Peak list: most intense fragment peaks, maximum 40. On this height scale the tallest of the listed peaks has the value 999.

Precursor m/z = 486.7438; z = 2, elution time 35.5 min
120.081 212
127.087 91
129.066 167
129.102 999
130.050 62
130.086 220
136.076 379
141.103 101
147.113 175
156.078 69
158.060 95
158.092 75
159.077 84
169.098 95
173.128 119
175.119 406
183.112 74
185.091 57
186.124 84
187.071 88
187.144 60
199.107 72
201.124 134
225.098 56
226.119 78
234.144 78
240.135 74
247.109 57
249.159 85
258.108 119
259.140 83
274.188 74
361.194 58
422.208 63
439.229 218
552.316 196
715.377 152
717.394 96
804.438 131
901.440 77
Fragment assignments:
ion	m/z
y1	175.119
y3	439.229
y4	552.316
y5	715.377
y7	901.440
b2	129.066
b3	258.108
y1-NH3	158.092
y2-NH3	259.140
y3-NH3	422.208
imm(Y)	136.076
Candidate sequences:
#1 AGEYIYTR (confidence 99%)
PTMs: none
Elemental formula: C44H65N11O14
Calculated mass: 971.4712 Da
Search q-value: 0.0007

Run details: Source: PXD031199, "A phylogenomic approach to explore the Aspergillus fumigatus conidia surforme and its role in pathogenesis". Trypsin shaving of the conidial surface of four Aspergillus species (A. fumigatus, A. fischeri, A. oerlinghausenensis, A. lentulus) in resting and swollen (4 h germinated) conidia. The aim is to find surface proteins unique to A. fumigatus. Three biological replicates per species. Recorded for this sample: material: conidial surface peptides (trypsin shaving); medium: potato dextrose agar. The peptides come from proteins digested with trypsin. MS used: Q Exactive HF.